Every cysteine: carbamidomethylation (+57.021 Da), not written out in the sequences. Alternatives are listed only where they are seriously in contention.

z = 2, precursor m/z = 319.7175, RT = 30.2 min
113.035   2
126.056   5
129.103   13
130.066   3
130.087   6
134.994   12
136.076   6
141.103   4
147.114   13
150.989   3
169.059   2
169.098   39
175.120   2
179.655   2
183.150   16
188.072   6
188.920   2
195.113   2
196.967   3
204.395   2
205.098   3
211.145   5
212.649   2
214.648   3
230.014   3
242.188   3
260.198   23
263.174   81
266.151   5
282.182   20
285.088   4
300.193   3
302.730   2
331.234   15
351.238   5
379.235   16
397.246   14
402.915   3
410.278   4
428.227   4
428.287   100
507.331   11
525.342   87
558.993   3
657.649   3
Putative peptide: IPPAIK (prob. 0.50); alternatively LPPALK (prob. 0.50)
Marked peaks, taking the likeliest candidate: 147.114 -> y1; 260.198 -> y2; 331.234 -> y3; 428.287 -> y4; 214.648 -> y4++; 525.342 -> y5; 263.174 -> y5++; 211.145 -> b2; 379.235 -> b4; 129.103 -> y1-H2O; 130.087 -> y1-NH3; 242.188 -> y2-H2O; 410.278 -> y4-H2O; 183.150 -> a2; 351.238 -> a4; 141.103 -> internal-PA-CO; 169.098 -> internal-PA; 195.113 -> internal-PP; 266.151 -> internal-PPA; 282.182 -> internal-PAI

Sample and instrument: Species: Homo sapiens. Protein digestion was performed with trypsin. Fragmented by HCD.